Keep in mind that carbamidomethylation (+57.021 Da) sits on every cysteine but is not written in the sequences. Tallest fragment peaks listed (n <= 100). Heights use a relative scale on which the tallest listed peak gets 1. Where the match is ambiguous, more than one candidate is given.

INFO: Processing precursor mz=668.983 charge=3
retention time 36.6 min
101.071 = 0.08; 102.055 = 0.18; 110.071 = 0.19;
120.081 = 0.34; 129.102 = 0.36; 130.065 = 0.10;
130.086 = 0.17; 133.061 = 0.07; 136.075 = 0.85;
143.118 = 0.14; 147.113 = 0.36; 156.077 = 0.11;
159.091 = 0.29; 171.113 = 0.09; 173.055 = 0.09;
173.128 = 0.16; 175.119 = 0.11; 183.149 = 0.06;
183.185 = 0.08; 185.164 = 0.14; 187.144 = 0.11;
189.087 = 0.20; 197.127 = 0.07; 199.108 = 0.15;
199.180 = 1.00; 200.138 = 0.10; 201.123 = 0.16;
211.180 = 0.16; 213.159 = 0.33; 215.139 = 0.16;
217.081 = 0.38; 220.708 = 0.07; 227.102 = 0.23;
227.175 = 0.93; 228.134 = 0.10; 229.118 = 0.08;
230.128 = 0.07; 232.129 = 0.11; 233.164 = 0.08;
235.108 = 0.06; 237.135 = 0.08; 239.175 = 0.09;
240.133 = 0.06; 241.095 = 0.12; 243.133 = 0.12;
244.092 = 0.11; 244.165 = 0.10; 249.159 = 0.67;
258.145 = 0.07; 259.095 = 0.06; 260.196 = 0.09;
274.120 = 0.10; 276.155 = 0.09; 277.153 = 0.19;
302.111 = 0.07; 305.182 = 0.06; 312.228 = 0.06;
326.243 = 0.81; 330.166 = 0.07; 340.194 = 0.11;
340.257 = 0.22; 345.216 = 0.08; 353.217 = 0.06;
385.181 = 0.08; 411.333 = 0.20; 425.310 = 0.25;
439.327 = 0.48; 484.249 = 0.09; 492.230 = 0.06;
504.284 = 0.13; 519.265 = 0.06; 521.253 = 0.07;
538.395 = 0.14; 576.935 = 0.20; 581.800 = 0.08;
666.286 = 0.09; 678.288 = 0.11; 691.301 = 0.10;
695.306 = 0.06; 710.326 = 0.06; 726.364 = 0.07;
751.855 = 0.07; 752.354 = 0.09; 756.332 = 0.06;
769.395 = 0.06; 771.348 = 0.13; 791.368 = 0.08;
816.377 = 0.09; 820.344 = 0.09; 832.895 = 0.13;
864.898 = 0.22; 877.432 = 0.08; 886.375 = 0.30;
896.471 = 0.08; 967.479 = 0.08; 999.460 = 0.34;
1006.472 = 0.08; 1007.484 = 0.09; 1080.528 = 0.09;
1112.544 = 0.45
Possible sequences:
* IYPELWHQM[Oxidation]IGESEEK (confidence 99%)
Modifications: oxidation on M9 | Elemental formula: C90H133N21O29S | Theoretical neutral mass: 2003.9299 Da | Bonds covered: 9 of 15 | Residues whose order the peaks leave open: I1-Y2, W6-M9, G11-E12, S13-E14
Explained peaks:
- 101.071: imm Q
- 102.055: imm E
- 110.071: imm H
- 129.102: y1-H2O
- 130.086: y1-NH3
- 136.075: imm Y
- 147.113: y1
- 159.091: imm W
- 249.159: a2
- 258.145: y2-H2O
- 276.155: y2
- 277.153: b2
- 492.230: y4
- 576.935: y14(3+)
- 678.288: y6
- 695.306: y11(2+)
- 751.855: y12(2+)
- 752.354: y12(2+)+i
- 791.368: y7
- 816.377: y13(2+)
- 832.895: y14-CH4SO(2+)
- 864.898: y14(2+)

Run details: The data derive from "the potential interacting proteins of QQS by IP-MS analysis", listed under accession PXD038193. The biological source of the sample is Arabidopsis thaliana. Experimental condition: material: anthers; time: flower stage 12-15; genotype: QQS overexpression (35S:QQS-Flag); extract: anti-FLAG immunoprecipitation. Proteolysis was carried out with trypsin. For these measurements the instrument was LTQ and fragmentation was done by HCD.